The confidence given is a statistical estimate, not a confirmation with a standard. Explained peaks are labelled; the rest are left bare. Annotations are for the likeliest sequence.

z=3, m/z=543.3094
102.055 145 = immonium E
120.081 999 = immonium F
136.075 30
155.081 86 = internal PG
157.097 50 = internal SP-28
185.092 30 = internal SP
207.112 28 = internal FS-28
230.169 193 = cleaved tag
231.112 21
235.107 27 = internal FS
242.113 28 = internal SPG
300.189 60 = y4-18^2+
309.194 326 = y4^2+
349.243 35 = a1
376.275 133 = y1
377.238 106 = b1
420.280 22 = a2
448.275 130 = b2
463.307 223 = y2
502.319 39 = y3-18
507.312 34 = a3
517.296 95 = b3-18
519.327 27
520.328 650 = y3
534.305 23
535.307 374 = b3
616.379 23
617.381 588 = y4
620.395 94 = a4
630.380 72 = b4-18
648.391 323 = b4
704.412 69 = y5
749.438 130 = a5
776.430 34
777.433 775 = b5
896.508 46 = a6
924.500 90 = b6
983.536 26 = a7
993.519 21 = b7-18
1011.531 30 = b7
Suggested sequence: [+229.1629]-FASLEFSPGSK[+229.1629] (99%)
Formula: C70[13C]8H120N14[15N]2O21 | Calculated monoisotopic mass: 1626.9023 Da | Share of listed intensity explained: 97% | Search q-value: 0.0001 | Protein's organism: Homo sapiens | Precursor neutral mass: 1626.906 Da | Order taken from the database: none

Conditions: The sample material stems from Homo sapiens. Sample details: strain: A549; material: cells; time: 3 days after transfection; medium: DMEM with 10% fetal calf serum; mixed conditions: siControl and siKMT9alpha knock-down, 4 replicates each. For digestion, trypsin was used. The mass spectrometer used was Q Exactive, with HCD as the fragmentation method.